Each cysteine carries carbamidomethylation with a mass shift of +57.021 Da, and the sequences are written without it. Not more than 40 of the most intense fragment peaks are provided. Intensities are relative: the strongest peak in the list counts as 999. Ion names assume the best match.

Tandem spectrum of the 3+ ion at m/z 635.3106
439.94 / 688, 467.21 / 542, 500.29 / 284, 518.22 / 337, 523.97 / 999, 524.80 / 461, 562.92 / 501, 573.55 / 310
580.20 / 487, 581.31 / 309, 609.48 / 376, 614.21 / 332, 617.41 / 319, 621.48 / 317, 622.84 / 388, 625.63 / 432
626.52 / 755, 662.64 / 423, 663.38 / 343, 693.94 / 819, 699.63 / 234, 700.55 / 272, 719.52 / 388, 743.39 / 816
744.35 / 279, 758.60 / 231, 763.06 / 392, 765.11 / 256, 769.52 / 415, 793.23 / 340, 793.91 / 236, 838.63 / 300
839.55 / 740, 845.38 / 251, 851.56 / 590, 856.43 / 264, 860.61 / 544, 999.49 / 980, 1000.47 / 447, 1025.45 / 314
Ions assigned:
467.21 y3
580.20 y4
743.39 y5
999.49 y8
693.94 y12++
860.61 y15++
518.22 b5
719.52 b14++
856.43 b16-H2O++
500.29 y8++ or b5-H2O
744.35 y5 13C
1000.47 y8 13C
Best match: AISFVGSDQAGQYIYER 0.90
Modified residues: none
Chemical formula: C85H126N22O28
Error: -0.6 ppm
Bonds covered: 6 of 16

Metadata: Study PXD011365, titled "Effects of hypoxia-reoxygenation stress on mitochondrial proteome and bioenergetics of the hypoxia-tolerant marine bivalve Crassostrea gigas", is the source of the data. Organism(s): Magallana gigas. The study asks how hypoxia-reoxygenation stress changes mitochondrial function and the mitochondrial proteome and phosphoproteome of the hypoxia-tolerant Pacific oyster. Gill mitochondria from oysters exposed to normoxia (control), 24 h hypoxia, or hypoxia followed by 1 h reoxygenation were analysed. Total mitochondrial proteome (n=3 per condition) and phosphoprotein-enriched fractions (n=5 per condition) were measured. Experimental condition: material: gill mitochondria; extract: phosphoprotein-enriched mitochondrial proteins. Proteolysis: trypsin. MS2 fragmentation method: CID. Expect fragment mass errors of up to 0.5 m/z.